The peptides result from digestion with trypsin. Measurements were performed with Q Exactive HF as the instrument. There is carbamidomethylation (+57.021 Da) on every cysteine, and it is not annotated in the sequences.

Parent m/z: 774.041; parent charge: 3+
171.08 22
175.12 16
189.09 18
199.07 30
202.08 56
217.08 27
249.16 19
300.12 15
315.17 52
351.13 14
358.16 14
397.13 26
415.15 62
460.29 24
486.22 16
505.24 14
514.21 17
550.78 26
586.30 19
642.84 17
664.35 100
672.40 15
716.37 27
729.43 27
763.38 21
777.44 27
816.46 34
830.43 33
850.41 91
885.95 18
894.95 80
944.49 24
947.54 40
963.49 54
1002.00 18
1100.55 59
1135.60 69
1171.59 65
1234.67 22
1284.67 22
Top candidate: ESTDVEDLFIAHIAGM[Oxidation]DTLAR
Probability correct: 0.99
Molecular formula: C99H158N26O36S
Monoisotopic mass: 2319.1053 Da
Intensity explained: 57%
Backbone bonds with an ion: 13 of 20
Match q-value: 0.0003
Measured neutral mass: 2319.101 Da
Order taken from the database: E1-S2, D7-L8, A14-D17, T18-A20
Peak annotations:
| m/z | ion |
|---|---|
| 175.12 | y1 |
| 189.09 | a2 |
| 199.07 | b2-18 |
| 217.08 | b2 |
| 300.12 | b3-18 |
| 358.16 | int EDL |
| 415.15 | b4-18 |
| 460.29 | y4 |
| 514.21 | b5-18 |
| 550.78 | y10(2+) |
| 586.30 | y11(2+) |
| 642.84 | y12(2+) |
| 716.37 | y13(2+) |
| 830.43 | y15(2+) |
| 850.41 | y8 |
| 885.95 | y16-18(2+) |
| 894.95 | y16(2+) |
| 944.49 | y17(2+) |
| 963.49 | y9 |
| 1002.00 | y18(2+) |
| 1100.55 | y10 |
| 1171.59 | y11 |
| 1284.67 | y12 |
Another precursor seems to contribute: SNLVGMGIIPLCFK [z=2] - b2 202.08, b3 315.17, y5 664.35, y6 777.44, y8 947.54, y10 1135.60, y11 1234.67